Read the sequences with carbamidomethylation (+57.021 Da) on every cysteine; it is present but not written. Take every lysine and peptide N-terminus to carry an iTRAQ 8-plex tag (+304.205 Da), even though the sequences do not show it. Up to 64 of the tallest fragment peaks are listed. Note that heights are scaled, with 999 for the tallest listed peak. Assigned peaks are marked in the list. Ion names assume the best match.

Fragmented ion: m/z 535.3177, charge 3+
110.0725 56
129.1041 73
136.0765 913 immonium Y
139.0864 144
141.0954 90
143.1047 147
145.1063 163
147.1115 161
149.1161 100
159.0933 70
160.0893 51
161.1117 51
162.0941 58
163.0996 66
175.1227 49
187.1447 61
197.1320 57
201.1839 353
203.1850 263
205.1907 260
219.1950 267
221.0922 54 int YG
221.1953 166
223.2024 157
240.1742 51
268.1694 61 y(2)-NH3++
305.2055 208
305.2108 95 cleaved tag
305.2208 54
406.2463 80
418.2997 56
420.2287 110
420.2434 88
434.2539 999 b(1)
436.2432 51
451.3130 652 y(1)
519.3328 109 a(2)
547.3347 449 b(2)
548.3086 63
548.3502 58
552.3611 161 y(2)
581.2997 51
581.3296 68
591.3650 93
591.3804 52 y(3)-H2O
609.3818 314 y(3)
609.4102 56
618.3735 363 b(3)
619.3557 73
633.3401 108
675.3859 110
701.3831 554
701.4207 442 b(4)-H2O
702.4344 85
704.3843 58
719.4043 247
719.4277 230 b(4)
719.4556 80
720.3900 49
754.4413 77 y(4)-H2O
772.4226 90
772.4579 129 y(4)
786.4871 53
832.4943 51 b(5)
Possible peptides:
#1 ELATLYGTK (confidence 99%)
Modified residues: only the fixed ones
Chemical formula: C59[13C]14H122N16[15N]2O21
Intensity explained: 49%
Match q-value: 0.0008
Residues the ladder does not order: none

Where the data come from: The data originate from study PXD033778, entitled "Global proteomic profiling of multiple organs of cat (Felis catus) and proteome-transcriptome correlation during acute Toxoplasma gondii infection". The sample was sourced from Felis catus. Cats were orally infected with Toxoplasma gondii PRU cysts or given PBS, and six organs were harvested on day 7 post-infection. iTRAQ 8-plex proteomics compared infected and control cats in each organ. Experimental condition: time: 7 days post-infection. Protein cleavage by trypsin. Note that the instrument was TripleTOF 5600.